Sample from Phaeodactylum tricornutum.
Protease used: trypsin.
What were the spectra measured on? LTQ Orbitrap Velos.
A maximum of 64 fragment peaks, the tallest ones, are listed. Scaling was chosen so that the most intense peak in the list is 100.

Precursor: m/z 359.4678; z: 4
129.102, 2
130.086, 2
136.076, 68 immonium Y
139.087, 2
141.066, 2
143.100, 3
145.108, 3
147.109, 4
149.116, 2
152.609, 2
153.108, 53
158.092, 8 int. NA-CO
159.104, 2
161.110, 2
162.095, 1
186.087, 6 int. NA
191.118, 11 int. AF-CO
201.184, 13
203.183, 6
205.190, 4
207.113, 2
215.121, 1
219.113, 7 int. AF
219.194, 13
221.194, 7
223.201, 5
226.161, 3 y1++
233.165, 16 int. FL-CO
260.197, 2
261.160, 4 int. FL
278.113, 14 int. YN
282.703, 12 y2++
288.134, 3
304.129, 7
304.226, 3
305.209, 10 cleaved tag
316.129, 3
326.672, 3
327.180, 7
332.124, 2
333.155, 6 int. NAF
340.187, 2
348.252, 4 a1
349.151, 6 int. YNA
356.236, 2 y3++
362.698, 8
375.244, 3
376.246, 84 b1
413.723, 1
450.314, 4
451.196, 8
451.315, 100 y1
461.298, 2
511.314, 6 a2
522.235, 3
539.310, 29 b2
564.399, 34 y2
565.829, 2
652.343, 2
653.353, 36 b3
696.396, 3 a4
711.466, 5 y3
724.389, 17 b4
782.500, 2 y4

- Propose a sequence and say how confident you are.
  1. (itraq8)-AYNAFLK(itraq8), probability 0.99